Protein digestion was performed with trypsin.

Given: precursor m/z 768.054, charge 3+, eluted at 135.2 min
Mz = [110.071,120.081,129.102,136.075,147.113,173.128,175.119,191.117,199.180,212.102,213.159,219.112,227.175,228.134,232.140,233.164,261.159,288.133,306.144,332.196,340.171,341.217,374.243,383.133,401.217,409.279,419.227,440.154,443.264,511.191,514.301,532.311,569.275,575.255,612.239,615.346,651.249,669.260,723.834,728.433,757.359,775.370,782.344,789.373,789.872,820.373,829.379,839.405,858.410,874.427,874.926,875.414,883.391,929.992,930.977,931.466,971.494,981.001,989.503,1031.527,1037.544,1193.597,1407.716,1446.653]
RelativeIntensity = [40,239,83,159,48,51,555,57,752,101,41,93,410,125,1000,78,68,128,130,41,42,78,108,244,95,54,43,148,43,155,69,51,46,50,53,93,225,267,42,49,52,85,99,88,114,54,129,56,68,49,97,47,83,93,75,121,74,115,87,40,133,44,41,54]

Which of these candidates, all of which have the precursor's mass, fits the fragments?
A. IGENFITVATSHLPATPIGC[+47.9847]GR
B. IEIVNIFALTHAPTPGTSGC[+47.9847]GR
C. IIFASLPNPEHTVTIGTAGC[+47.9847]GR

C, IIFASLPNPEHTVTIGTAGC[+47.9847]GR.

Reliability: probable
Labelled peaks: H immonium = 110.071, F immonium = 120.081, y1 = 175.119, internal-FA-CO = 191.117, a2 = 199.180, internal-PN = 212.102, internal-FA = 219.112, b2 = 227.175, y2 = 232.140, internal-IF-CO = 233.164, internal-IF = 261.159, internal-FAS-H2O = 288.133, internal-FAS = 306.144, internal-IFA = 332.196, b3 = 374.243, y3 = 383.133, internal-IFAS = 419.227, y4 = 440.154, y5 = 511.191, b5-H2O = 514.301, b5 = 532.311, internal-PNPEH = 575.255, y6 = 612.239, y7-H2O = 651.249, y7 = 669.260, y14++ = 723.834, y8 = 782.344, y16-H2O++ = 820.373, y16++ = 829.379, y9 = 883.391, y14 = 1446.653